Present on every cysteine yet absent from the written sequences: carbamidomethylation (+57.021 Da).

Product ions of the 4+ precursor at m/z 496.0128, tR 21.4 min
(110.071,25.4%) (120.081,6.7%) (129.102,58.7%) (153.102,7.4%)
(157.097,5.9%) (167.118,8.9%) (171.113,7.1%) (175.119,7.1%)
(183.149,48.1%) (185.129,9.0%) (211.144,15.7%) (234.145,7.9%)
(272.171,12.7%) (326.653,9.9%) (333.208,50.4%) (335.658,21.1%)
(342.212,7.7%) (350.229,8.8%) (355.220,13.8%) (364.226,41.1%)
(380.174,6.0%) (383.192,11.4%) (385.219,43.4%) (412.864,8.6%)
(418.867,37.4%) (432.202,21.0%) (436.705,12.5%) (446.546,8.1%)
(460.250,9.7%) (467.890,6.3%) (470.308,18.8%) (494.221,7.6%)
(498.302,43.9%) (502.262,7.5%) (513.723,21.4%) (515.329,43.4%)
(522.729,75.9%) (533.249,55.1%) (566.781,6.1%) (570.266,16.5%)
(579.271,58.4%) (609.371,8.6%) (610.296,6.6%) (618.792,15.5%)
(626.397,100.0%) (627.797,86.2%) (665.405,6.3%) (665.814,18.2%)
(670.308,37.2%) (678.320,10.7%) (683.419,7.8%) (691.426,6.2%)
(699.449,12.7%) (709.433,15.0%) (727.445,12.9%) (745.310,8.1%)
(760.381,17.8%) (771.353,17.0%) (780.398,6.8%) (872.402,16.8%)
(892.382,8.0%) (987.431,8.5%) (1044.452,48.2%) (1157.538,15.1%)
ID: RVELKTPLGDTTHTCPR
Reliability: 99%
Competing matches: none
Calculated mass: 1980.0211 Da
Precursor mass error: +0.5 ppm
Organism: Homo sapiens
Precursor neutral mass: 1980.022 Da
Residues whose order the peaks leave open: R1-E3
Identified fragments:
(110.071,25.4%)(imm(H)) (120.081,6.7%)(b_2-NH3 2+) (129.102,58.7%)(unassigned) (153.102,7.4%)(unassigned)
(157.097,5.9%)(unassigned) (167.118,8.9%)(unassigned) (171.113,7.1%)(internal LG) (175.119,7.1%)(y_1)
(183.149,48.1%)(internal PL-CO) (185.129,9.0%)(unassigned) (211.144,15.7%)(internal PL) (234.145,7.9%)(unassigned)
(272.171,12.7%)(y_2) (326.653,9.9%)(y_5-H2O 2+) (333.208,50.4%)(unassigned) (335.658,21.1%)(y_5 2+)
(342.212,7.7%)(unassigned) (350.229,8.8%)(unassigned) (355.220,13.8%)(b_6-H2O 2+) (364.226,41.1%)(b_6 2+)
(380.174,6.0%)(unassigned) (383.192,11.4%)(internal PLGD) (385.219,43.4%)(b_3) (412.864,8.6%)(unassigned)
(418.867,37.4%)(y_11 3+) (432.202,21.0%)(y_3) (436.705,12.5%)(y_7 2+) (446.546,8.1%)(unassigned)
(460.250,9.7%)(unassigned) (467.890,6.3%)(unassigned) (470.308,18.8%)(a_4) (494.221,7.6%)(y_8 2+)
(498.302,43.9%)(b_4) (502.262,7.5%)(unassigned) (513.723,21.4%)(y_9-H2O 2+) (515.329,43.4%)(unassigned)
(522.729,75.9%)(y_9 2+) (533.249,55.1%)(y_4) (566.781,6.1%)(unassigned) (570.266,16.5%)(y_10-H2O 2+)
(579.271,58.4%)(y_10 2+) (609.371,8.6%)(b_5-NH3) (610.296,6.6%)(unassigned) (618.792,15.5%)(y_11-H2O 2+)
(626.397,100.0%)(b_5) (627.797,86.2%)(y_11 2+) (665.405,6.3%)(unassigned) (665.814,18.2%)(unassigned)
(670.308,37.2%)(y_5) (678.320,10.7%)(y_12 2+) (683.419,7.8%)(unassigned) (691.426,6.2%)(unassigned)
(699.449,12.7%)(a_6) (709.433,15.0%)(b_6-H2O) (727.445,12.9%)(b_6) (745.310,8.1%)(unassigned)
(760.381,17.8%)(unassigned) (771.353,17.0%)(y_6) (780.398,6.8%)(unassigned) (872.402,16.8%)(y_7)
(892.382,8.0%)(unassigned) (987.431,8.5%)(y_8) (1044.452,48.2%)(y_9) (1157.538,15.1%)(y_10)

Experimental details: In terms of species, the sample is from Homo sapiens. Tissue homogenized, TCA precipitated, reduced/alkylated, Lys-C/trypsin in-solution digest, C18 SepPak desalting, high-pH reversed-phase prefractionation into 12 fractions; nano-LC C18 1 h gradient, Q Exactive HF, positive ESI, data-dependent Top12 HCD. Experimental condition: material: right atrium biopsy; clinical group: mitral valve regurgitation; fraction: 6. Protease used: trypsin. Fragmentation: HCD.